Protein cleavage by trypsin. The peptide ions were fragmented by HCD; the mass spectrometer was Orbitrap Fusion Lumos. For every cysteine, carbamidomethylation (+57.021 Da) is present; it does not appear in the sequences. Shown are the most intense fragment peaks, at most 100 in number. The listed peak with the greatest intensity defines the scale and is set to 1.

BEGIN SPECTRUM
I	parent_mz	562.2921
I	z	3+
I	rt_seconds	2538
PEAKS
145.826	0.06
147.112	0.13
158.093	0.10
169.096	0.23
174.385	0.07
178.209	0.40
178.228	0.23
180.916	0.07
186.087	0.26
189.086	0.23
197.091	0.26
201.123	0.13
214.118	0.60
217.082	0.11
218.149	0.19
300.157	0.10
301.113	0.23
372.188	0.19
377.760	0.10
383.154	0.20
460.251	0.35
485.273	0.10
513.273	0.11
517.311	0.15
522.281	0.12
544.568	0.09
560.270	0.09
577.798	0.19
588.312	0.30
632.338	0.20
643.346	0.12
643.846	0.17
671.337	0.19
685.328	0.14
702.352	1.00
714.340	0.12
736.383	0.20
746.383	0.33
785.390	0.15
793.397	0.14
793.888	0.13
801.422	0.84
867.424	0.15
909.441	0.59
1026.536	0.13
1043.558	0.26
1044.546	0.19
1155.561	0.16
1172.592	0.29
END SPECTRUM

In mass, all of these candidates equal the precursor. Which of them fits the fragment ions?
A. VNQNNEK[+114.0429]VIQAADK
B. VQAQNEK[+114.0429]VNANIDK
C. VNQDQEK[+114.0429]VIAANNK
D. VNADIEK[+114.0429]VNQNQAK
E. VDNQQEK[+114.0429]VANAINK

Answer: D, VNADIEK[+114.0429]VNQNQAK. Counting the matched b and y ions gives 4 for A, 2 for B, 4 for C, 14 for D and 2 for E.

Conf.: 99%
Identified fragments:
  147.112 y1
  218.149 y2
  460.251 y4
  588.312 y5
  702.352 y6
  801.422 y7
  1043.558 y8
  522.281 y8²⁺
  1172.592 y9
  643.346 y10²⁺
  736.383 y12²⁺
  793.397 y13²⁺
  214.118 b2
  513.273 b5
  201.123 y2-NH3
  685.328 y6-NH3
  1026.536 y8-NH3
  1155.561 y9-NH3
  577.798 y9-H2O²⁺
  197.091 b2-NH3
  383.154 b4-NH3
  867.424 b7-NH3
  485.273 a5
  158.093 int. NA-CO
  186.087 int. NA
  300.157 int. ADI
  301.113 int. NAD
  372.188 int. EK[+114.0429]
  643.846 y10²⁺ M+1